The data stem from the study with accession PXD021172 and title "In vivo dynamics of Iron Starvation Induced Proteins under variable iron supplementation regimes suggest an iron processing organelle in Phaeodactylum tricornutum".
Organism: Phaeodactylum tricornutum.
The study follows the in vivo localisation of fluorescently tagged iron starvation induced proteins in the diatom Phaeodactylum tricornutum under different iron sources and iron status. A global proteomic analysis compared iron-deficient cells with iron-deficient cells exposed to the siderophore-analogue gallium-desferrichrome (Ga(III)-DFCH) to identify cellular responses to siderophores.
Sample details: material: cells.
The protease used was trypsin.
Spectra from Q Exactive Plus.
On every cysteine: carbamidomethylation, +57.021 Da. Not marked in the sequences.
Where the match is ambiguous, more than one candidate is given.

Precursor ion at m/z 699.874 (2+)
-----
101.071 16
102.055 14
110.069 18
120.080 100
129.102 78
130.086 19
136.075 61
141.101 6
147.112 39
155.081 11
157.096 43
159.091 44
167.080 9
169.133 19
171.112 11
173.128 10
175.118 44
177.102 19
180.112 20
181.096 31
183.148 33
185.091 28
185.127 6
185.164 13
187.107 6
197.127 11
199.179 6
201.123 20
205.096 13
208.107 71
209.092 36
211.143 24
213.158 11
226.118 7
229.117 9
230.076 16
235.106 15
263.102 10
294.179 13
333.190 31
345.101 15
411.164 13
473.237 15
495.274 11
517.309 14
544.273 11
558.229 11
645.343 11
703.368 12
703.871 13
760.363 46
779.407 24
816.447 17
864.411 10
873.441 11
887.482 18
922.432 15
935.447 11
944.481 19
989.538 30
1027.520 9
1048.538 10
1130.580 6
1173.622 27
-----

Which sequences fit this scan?
* QPPSPLFDALWK: very high

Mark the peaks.
147.11 -> y1 +K; 333.19 -> y2 +W; 517.31 -> y4 +AL; 779.41 -> y6 +FD; 989.54 -> y8 +PL; 495.27 -> y8^2; 1173.62 -> y10 +PS; 226.12 -> b2 +QP; 129.10 -> y1-18; 130.09 -> y1-17; 208.11 -> b2-18; 209.09 -> b2-17; 864.41 -> b8-18; 935.45 -> b9-18; 1048.54 -> b10-18; 101.07 -> a1; 473.24 -> int(PLFD); 544.27 -> int(PLFDA); 120.08 -> F immonium; 159.09 -> W immonium

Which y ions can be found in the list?
y1, y2, y4, y6, y8 and y10.

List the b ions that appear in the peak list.
b2.

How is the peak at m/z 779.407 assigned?
m/z 779.407 is y6: the last 6 residues (FDALWK), charge 1+.

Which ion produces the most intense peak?
m/z 120.080 is F immonium: the immonium ion of phenylalanine.